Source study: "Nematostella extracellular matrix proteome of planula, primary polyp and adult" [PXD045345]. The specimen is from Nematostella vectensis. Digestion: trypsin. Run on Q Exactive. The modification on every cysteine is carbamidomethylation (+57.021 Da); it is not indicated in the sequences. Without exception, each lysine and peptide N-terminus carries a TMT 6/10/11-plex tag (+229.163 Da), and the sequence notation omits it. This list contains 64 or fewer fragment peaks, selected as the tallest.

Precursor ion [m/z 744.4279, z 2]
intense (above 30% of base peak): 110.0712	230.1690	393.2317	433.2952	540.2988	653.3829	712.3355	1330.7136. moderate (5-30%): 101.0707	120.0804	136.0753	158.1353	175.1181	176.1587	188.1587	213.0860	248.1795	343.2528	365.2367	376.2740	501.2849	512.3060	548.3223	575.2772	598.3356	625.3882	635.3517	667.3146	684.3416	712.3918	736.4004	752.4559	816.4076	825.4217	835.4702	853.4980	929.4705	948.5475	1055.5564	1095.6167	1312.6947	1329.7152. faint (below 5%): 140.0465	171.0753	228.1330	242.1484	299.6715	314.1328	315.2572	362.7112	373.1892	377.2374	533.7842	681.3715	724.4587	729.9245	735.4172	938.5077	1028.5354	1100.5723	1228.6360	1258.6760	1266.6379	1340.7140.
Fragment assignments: 120.08 -> imm(F), 136.08 -> imm(Y), 230.17 -> tag ion, 365.24 -> a1, 376.27 -> y1, 393.23 -> b1, 433.30 -> y2, 512.31 -> a2, 540.30 -> b2, 548.32 -> y3, 625.39 -> a3, 635.35 -> y4, 653.38 -> b3, 724.46 -> a4, 735.42 -> prec-18^2+, 736.40 -> y5, 752.46 -> b4, 835.47 -> y6, 853.50 -> b5, 948.55 -> y7, 1055.56 -> b7, 1095.62 -> y8
Top hit: YFLVTSN[Deamidated]GK [99%]
Modifications: deamidation on N7 | Molecular formula: C64[13C]8H112N12[15N]2O19 | Calculated mass: 1486.8437 Da | Precursor mass error: -1.7 ppm | Explained intensity: 50% | Protein: Fascin (NEMVEDRAFT_v1g182068, A7RUD3) | Organism: Nematostella vectensis | Measured neutral mass: 1486.841 Da | Order taken from the database: none